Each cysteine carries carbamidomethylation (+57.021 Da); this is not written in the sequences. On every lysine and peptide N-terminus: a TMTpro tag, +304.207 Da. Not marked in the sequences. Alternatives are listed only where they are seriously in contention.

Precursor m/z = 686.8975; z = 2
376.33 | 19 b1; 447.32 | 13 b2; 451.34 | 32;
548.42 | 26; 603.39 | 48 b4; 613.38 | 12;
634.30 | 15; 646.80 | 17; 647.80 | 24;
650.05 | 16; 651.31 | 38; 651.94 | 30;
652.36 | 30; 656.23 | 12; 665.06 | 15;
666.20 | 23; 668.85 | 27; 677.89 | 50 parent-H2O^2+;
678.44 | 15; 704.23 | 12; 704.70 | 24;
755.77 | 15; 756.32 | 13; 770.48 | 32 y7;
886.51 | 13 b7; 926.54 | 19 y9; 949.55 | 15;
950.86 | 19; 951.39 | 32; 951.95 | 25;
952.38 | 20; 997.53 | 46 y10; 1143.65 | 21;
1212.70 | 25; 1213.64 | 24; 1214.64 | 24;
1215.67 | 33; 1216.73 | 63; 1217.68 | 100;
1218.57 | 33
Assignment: AAGVPGELAQR, probability 65%
Observed mass: 1371.780 Da

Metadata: Sample species: Streptomyces formicae. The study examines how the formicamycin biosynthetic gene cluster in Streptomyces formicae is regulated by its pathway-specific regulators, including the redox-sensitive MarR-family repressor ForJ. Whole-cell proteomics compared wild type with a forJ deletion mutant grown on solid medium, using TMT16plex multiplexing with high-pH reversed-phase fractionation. Experimental condition: material: whole-cell biomass; medium: SFM agar; time: 5 days growth. The proteins were cleaved with trypsin. Instrument: Orbitrap Eclipse, CID. Fragment masses are of low resolution, good to about 0.5 m/z.